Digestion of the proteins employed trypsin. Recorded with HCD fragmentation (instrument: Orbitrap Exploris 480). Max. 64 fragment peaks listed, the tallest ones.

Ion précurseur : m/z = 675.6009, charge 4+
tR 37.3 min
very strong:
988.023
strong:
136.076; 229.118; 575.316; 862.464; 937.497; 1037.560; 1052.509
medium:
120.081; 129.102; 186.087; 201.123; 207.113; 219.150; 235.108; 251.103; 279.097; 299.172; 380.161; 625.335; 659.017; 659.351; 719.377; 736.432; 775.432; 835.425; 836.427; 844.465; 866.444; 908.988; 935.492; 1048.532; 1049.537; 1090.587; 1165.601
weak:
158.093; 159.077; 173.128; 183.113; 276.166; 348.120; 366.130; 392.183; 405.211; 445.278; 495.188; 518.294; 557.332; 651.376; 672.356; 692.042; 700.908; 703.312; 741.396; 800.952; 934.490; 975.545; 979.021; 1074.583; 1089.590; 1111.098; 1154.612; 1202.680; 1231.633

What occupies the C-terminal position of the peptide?
Lysine, written K.

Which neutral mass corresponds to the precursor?
Taking the proton mass 1.00728 off the m/z and then multiplying by 4 gives 2698.374 Da.

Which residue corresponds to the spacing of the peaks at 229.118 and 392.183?
The residue mass of tyrosine (Y) is 163.063, which matches the gap of 163.065.

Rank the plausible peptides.
IDYSFVTGESEAVVKESGDKILAGGK
Conf.: almost certain, 99%
Could also be: none in contention

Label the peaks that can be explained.
445.278 [y5]; 1074.583 [y11]; 1202.680 [y12 +K]; 651.376 [y13++ +V]; 700.908 [y14++ +V]; 736.432 [y15++ +A]; 800.952 [y16++ +E]; 844.465 [y17++ +S]; 908.988 [y18++ +E]; 937.497 [y19++ +G]; 625.335 [y19+++]; 988.023 [y20++ +T]; 659.017 [y20+++]; 1037.560 [y21++ +V]; 692.042 [y21+++]; 1111.098 [y22++ +F]; 1154.612 [y23++ +S]; 229.118 [b2 +ID]; 392.183 [b3 +Y]; 129.102 [y1-H2O]; 979.021 [y20-H2O++]; 201.123 [a2]; 159.077 [int(TG)]; 186.087 [int(AGG)]; 207.113 [int(SF-CO)]; 235.108 [int(SF)]; 251.103 [int(YS)]; 279.097 [int(DY)]; 299.172 [int(LAGG)]; 348.120 [int(DYS-H2O)]; 366.130 [int(DYS)]; 120.081 [immonium F]; 136.076 [immonium Y]; 659.351 [y20+++ M+1]
Likely co-fragmented peptide: TKDLVDYVNLSVTGIETR, charge 3, m/z 675.03; its peaks: 276.166 [y2]; 405.211 [y3]; 518.294 [y4]; 557.332 [b5]; 575.316 [y5]; 672.356 [b6]; 775.432 [y7]; 835.425 [b7]; 862.464 [y8]; 934.490 [b8]; 975.545 [y9]; 1048.532 [b9]; 1089.590 [y10]